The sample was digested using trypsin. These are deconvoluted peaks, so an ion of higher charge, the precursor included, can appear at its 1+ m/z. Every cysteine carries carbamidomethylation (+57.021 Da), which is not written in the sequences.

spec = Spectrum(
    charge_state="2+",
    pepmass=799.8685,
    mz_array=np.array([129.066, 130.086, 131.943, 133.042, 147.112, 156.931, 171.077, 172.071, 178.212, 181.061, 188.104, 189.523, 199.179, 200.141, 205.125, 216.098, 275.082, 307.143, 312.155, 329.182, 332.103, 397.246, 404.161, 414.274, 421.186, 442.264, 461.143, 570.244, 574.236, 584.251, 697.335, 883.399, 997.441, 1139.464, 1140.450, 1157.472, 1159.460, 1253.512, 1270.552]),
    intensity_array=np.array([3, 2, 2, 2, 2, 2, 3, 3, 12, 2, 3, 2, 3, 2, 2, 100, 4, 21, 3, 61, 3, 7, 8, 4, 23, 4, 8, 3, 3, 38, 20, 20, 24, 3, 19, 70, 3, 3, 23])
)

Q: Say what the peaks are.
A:
mz,ion
147.112,y1
307.143,y2
421.186,y3
584.251,y4
697.335,y5
883.399,y7
997.441,y8
1157.472,y9
1270.552,y10
216.098,b2
329.182,b3
442.264,b4
130.086,y1-17
404.161,y3-17
1139.464,y9-18
1140.450,y9-17
312.155,b3-17
188.104,a2
414.274,a4
172.071,int(NG)
275.082,int(CN)
332.103,int(CNG)
461.143,int(CNGE)
133.042,imm(C(cam))

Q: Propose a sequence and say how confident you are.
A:
1) TNLICNGEIYNCK | 0.99

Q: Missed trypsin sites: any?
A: No site was missed.

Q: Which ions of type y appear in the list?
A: y1, y2, y3, y4, y5, y7, y8, y9 and y10.